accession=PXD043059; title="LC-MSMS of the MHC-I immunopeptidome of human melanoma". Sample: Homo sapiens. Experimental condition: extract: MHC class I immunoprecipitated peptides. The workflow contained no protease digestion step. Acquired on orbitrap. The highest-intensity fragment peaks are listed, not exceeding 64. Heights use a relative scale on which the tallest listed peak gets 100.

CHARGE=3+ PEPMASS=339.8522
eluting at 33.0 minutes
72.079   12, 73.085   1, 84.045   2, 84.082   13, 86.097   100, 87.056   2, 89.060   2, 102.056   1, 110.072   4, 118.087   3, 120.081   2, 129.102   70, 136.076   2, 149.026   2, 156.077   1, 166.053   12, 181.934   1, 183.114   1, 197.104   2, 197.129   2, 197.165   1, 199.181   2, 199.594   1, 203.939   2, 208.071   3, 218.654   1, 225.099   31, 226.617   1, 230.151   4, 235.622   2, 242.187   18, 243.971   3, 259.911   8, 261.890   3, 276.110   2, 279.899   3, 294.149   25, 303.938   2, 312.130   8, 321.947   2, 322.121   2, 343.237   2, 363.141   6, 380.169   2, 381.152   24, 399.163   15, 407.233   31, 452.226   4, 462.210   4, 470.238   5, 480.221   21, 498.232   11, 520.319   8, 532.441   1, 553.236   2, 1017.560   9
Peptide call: SHSSVILKM(ox) - 99%
Calculated mass: 1016.5325 Da | Mass error: +2.3 ppm | Share of listed intensity explained: 67% | Bonds covered: 7 of 8 | Protein match: Cyclin-T1 (CCNT1, O60563) | Position in protein: 431-439 | Organism: Homo sapiens | Neutral mass: 1016.535 Da
Peaks accounted for:
72.079   12 = n/a, 73.085   1 = n/a, 84.045   2 = n/a, 84.082   13 = Imm-K-NH3, 86.097   100 = Imm-L/I, 87.056   2 = n/a, 89.060   2 = n/a, 102.056   1 = y1-CH4SO+, 110.072   4 = Imm-H, 118.087   3 = n/a, 120.081   2 = n/a, 129.102   70 = n/a, 136.076   2 = n/a, 149.026   2 = n/a, 156.077   1 = n/a, 166.053   12 = y1+, 181.934   1 = n/a, 183.114   1 = n/a, 197.104   2 = a2+, 197.129   2 = n/a, 197.165   1 = n/a, 199.181   2 = n/a, 199.594   1 = n/a, 203.939   2 = n/a, 208.071   3 = n/a, 218.654   1 = n/a, 225.099   31 = b2+, 226.617   1 = n/a, 230.151   4 = y2-CH4SO+, 235.622   2 = n/a, 242.187   18 = internal LK, 243.971   3 = n/a, 259.911   8 = n/a, 261.890   3 = n/a, 276.110   2 = n/a, 279.899   3 = n/a, 294.149   25 = y2+, 303.938   2 = n/a, 312.130   8 = b3+, 321.947   2 = n/a, 322.121   2 = n/a, 343.237   2 = y3-CH4SO+, 363.141   6 = n/a, 380.169   2 = n/a, 381.152   24 = b4-H2O+, 399.163   15 = b4+, 407.233   31 = y3+, 452.226   4 = n/a, 462.210   4 = n/a, 470.238   5 = a5+, 480.221   21 = b5-H2O+, 498.232   11 = b5+, 520.319   8 = y4+, 532.441   1 = n/a, 553.236   2 = n/a, 1017.560   9 = n/a